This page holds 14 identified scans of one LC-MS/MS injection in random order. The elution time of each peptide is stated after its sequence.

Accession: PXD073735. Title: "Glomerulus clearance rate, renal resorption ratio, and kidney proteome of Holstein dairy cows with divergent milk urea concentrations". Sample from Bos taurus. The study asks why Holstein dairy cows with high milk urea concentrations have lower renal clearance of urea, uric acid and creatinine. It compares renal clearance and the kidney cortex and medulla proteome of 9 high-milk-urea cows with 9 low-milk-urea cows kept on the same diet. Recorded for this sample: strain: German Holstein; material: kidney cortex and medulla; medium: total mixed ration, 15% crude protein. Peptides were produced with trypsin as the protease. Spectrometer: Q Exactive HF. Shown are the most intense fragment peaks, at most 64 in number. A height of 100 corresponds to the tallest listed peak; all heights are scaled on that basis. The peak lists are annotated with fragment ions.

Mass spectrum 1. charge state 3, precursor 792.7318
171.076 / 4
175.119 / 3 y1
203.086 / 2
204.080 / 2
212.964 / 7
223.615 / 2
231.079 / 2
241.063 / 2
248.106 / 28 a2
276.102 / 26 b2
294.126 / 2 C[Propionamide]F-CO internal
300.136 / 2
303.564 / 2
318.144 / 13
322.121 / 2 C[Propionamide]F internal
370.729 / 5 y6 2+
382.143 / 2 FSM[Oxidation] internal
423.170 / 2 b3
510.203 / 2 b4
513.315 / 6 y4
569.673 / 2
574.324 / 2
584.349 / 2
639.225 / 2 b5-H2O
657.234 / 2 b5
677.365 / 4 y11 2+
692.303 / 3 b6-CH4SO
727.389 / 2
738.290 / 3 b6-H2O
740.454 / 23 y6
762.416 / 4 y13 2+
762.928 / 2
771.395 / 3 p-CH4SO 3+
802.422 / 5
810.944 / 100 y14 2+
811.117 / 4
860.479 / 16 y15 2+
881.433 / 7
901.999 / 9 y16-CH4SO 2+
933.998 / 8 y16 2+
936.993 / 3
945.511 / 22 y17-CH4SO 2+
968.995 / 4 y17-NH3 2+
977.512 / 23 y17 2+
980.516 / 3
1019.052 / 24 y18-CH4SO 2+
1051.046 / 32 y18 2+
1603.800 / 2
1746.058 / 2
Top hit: TC[Propionamide]FSM[Oxidation]VPAVQQELDARPQLR (prob. 99%)
Retention time: 57.6 min

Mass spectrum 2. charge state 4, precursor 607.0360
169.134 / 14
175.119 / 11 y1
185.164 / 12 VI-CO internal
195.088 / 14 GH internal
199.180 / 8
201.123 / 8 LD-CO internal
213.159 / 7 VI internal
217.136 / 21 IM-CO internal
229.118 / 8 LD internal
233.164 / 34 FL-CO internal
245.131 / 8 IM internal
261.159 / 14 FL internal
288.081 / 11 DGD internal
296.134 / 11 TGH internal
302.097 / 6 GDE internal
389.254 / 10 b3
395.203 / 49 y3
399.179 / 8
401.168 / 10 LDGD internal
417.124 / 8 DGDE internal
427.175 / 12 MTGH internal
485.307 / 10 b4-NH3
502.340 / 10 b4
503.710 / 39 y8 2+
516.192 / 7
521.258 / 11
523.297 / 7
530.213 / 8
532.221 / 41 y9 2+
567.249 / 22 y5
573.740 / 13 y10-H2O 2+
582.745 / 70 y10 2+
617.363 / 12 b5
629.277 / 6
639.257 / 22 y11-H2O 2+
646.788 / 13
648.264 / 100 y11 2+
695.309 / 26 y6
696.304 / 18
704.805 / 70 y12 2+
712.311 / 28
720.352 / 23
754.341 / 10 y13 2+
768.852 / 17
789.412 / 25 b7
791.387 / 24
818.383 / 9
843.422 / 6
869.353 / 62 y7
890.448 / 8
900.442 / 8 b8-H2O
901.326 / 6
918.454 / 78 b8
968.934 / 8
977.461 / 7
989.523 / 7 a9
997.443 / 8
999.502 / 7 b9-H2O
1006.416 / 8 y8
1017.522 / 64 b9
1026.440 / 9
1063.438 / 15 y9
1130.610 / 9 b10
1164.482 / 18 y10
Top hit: KFLLDGDEVIMTGHC[Propionamide]QGDGYR (prob. 99%)
Retention time: 61.8 min

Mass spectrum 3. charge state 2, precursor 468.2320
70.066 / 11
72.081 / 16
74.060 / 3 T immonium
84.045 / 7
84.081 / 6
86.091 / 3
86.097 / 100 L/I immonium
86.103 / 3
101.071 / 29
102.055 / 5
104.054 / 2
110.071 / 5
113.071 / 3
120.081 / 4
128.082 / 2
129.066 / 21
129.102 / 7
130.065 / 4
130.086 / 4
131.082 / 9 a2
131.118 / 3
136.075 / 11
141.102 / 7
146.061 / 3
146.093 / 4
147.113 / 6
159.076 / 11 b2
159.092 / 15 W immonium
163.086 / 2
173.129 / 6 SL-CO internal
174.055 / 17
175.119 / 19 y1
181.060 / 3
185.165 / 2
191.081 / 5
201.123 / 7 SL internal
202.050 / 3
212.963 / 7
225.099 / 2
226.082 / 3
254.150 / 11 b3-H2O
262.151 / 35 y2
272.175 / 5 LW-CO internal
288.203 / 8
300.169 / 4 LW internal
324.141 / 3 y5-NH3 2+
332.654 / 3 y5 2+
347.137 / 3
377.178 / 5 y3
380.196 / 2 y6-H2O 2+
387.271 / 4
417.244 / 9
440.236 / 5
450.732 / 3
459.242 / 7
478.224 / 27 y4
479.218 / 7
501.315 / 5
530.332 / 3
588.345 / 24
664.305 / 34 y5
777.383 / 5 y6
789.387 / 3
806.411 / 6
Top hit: ASLWTDSR (prob. 99%)
Retention time: 37.2 min

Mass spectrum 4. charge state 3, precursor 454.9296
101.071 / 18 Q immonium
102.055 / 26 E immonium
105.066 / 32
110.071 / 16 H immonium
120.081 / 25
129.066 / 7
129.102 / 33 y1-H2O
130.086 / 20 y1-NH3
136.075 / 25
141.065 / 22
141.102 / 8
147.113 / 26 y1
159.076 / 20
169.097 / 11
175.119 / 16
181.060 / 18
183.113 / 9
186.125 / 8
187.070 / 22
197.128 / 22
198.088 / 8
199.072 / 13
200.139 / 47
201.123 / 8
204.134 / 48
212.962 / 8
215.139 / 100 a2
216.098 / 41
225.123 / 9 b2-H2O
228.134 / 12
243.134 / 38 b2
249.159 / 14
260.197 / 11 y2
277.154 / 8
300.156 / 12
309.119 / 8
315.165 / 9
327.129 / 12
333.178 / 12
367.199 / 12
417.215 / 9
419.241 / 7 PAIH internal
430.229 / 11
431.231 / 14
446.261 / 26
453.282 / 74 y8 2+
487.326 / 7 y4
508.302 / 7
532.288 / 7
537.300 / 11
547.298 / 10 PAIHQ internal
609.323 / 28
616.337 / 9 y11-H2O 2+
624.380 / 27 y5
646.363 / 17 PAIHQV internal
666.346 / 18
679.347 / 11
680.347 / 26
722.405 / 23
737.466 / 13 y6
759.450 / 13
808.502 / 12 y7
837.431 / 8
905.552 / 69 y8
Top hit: LESQPAIHQVLK (prob. 99%)
Looks chimeric with: ADLYLEGK [z=2] - b2 187.07, y2 204.13, b3 300.16, y3 333.18, y4 446.26, y5 609.32, y6 722.41, y7 837.43
Retention time: 36.6 min

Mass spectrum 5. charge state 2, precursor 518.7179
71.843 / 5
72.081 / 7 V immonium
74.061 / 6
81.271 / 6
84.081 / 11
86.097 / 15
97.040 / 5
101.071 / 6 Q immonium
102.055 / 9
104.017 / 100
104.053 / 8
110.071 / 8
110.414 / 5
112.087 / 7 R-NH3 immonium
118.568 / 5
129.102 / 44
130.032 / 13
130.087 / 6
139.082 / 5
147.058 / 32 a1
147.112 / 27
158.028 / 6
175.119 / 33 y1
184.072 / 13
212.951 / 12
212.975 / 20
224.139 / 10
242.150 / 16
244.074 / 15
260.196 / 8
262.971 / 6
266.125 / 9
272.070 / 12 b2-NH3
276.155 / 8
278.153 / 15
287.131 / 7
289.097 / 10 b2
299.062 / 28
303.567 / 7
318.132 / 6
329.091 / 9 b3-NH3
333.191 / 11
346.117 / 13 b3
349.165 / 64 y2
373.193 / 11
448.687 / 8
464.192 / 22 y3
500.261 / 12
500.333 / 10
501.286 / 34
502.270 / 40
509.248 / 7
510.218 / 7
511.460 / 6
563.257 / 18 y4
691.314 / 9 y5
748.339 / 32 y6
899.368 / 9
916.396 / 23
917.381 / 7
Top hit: C[Propionamide]NGQVDC[Propionamide]R (prob. 99%)
Retention time: 9.6 min

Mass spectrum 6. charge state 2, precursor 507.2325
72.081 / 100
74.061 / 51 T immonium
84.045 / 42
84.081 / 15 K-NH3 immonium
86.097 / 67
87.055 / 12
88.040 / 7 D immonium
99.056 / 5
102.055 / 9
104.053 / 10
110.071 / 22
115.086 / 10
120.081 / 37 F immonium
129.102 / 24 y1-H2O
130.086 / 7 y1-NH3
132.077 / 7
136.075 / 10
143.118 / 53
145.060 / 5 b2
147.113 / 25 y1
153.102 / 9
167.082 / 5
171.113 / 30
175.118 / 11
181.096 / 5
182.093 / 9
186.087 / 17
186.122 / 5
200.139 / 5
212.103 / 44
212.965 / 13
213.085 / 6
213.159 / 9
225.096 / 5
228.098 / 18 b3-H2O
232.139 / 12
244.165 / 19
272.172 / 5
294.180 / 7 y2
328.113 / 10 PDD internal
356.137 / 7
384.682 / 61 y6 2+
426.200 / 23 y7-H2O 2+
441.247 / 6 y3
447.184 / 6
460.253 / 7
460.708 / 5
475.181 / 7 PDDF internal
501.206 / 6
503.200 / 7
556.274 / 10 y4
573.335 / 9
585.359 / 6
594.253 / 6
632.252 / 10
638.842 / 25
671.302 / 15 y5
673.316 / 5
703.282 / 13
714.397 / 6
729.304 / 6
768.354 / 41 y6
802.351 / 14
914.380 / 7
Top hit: GSTPDDFFK (prob. 99%)
Retention time: 49.5 min

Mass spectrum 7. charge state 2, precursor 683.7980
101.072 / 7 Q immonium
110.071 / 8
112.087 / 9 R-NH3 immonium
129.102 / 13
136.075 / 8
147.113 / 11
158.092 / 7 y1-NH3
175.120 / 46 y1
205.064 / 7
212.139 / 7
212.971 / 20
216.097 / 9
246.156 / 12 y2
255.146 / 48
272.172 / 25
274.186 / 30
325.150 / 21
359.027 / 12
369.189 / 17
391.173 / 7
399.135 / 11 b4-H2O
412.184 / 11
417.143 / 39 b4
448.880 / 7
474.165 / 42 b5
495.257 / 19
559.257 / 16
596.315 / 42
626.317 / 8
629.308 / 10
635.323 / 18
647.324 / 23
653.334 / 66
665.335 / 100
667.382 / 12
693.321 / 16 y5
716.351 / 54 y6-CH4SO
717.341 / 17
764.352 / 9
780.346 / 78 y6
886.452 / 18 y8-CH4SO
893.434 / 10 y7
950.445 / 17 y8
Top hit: [Gln->pyro-Glu]-QTGM[Oxidation]GISNM[Oxidation]WAR (prob. 99%)
Retention time: 46.9 min

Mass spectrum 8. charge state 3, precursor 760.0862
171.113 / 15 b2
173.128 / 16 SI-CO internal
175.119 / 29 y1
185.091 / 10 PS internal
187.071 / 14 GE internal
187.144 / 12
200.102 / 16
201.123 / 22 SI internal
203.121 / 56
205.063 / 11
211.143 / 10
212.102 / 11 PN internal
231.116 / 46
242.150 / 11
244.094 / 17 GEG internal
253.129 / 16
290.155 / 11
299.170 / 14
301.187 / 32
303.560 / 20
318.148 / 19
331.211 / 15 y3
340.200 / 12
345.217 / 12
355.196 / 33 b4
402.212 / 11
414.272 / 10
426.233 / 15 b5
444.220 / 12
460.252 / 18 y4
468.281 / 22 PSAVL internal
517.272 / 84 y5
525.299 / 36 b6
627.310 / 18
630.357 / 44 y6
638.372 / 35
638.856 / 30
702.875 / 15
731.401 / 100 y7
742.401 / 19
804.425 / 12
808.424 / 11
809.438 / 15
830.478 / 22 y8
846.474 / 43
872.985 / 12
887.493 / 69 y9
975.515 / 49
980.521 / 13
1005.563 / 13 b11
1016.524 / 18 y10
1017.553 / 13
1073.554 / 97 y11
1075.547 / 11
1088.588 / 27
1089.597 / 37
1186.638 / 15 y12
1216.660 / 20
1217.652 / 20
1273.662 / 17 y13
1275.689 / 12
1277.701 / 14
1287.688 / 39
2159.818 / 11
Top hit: VAPSAVLGPNVSIGEGVTIGEGVR (prob. 99%)
Looks chimeric with: VMAGALEGDLFIGPK [z=2] - b2 231.12, y3 301.19, y4 414.27, y8 846.47, y9 975.52, y12 1216.66, y13 1287.69
Retention time: 71.3 min

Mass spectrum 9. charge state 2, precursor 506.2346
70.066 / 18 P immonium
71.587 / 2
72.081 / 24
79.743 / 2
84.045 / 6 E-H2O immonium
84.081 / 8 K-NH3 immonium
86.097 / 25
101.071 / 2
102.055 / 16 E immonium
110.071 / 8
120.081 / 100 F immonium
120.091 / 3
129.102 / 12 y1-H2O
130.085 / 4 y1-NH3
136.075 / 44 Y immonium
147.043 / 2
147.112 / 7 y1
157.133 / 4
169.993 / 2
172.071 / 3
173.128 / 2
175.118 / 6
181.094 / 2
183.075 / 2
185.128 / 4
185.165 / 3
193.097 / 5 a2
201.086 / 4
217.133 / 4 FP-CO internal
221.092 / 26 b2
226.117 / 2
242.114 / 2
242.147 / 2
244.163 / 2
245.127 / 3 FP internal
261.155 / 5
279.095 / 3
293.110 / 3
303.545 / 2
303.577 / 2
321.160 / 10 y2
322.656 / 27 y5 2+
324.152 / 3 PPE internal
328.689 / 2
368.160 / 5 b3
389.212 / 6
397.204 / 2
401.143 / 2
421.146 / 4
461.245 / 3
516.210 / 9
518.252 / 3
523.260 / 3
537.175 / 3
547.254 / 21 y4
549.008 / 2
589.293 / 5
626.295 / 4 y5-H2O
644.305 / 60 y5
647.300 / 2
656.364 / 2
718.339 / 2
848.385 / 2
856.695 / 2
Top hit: YGFPPEC[Propionamide]K (prob. 99%)
Looks chimeric with: YDYEEVEAEGANK [z=3] - y2 261.16, b2 279.10, y4 389.21, y5 518.25, y6 589.29, y7 718.34
Retention time: 37.5 min

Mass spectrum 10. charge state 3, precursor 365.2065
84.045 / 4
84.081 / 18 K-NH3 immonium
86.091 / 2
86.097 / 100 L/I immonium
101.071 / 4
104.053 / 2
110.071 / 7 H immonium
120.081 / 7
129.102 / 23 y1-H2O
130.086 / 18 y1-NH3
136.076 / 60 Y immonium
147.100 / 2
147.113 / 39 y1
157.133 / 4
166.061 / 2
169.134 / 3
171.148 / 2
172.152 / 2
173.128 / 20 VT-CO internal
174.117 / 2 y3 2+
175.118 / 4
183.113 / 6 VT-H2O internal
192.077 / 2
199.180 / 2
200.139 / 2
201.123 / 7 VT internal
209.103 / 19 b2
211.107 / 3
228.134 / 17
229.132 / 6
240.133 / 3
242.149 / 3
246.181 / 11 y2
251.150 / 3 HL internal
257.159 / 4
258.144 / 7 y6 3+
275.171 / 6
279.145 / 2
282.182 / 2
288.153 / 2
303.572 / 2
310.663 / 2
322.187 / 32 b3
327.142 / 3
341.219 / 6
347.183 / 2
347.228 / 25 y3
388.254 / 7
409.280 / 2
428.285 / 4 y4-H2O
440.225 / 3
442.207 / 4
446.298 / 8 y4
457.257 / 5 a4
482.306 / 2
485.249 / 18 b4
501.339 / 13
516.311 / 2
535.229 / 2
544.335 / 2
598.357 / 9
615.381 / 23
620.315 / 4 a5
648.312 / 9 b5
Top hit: AHLYYVTVK (prob. 99%)
Retention time: 35.4 min

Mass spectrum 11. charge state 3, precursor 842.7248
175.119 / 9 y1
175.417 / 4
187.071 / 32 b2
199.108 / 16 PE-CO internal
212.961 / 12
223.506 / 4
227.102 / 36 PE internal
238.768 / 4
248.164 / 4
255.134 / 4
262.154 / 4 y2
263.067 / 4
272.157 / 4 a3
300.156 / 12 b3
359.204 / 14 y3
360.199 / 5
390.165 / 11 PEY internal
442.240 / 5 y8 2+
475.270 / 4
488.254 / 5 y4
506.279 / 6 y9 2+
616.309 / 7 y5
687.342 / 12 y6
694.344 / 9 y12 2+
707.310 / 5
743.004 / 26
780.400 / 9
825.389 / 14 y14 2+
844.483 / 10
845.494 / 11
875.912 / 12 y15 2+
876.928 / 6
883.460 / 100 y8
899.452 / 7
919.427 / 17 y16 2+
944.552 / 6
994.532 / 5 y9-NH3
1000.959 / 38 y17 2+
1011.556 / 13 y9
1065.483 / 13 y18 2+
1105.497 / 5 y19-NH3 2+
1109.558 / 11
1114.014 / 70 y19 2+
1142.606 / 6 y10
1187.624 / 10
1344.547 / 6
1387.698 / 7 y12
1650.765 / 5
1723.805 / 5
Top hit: DALPEYSTFDMNMKPVAQEPSR (prob. 99%)
Retention time: 64.9 min

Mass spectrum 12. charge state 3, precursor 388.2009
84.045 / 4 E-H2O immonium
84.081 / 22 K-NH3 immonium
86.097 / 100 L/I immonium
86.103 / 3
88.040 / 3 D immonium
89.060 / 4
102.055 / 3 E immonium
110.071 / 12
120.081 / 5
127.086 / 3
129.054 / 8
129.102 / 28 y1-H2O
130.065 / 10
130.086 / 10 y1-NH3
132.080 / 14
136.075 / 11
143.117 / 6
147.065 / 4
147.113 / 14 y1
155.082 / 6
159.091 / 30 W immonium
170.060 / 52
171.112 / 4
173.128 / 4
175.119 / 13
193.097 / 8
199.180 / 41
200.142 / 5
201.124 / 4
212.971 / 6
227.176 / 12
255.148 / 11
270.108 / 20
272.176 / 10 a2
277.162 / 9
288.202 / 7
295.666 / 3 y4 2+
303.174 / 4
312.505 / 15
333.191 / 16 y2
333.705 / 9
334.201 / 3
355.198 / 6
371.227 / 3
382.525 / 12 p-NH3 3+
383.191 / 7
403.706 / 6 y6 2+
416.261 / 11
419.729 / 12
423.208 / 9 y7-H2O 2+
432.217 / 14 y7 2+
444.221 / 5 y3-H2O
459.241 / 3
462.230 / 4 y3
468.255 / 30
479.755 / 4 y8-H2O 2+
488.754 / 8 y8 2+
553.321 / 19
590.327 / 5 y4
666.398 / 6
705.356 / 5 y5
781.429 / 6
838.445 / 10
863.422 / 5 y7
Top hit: WLGTDKEWK (prob. 99%)
Looks chimeric with: LLPGDIHQIR [z=3] - y1 175.12, b2 227.18, y2 288.20, y3 416.26, y4 553.32, y5 666.40, y6 781.43, y7 838.45
Retention time: 43.1 min

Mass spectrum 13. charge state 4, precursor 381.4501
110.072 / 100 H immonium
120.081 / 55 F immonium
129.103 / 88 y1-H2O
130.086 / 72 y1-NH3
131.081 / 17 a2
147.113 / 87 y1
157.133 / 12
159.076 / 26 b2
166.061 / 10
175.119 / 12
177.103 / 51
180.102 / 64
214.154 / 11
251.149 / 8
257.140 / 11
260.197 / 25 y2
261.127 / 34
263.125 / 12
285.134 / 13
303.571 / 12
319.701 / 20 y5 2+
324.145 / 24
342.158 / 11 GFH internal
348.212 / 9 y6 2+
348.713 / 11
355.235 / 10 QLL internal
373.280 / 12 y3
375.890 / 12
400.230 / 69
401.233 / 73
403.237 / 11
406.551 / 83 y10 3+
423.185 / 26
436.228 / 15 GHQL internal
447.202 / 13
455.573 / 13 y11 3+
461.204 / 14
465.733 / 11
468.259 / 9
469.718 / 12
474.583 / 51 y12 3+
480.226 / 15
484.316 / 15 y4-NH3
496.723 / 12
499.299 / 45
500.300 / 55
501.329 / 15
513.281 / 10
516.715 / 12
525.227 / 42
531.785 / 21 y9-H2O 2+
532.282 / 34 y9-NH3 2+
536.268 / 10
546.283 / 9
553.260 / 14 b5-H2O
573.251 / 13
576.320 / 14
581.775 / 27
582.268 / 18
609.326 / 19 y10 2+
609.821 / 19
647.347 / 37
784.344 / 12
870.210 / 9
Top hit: TGFHQEQGHQLLK (prob. 99%)
Retention time: 24.3 min

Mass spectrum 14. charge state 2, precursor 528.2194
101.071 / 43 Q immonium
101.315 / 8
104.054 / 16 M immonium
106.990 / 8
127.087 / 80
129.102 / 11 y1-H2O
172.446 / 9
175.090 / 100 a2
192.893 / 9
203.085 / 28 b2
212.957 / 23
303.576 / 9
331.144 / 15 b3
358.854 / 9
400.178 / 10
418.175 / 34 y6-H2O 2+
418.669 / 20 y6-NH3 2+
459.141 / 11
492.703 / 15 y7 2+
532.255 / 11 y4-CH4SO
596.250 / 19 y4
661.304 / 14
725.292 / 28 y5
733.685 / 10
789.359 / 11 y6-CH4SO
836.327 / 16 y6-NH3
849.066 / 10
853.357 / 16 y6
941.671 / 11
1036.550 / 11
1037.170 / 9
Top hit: AMQEC[Propionamide]M[Oxidation]QK (prob. 99%)
Retention time: 8.7 min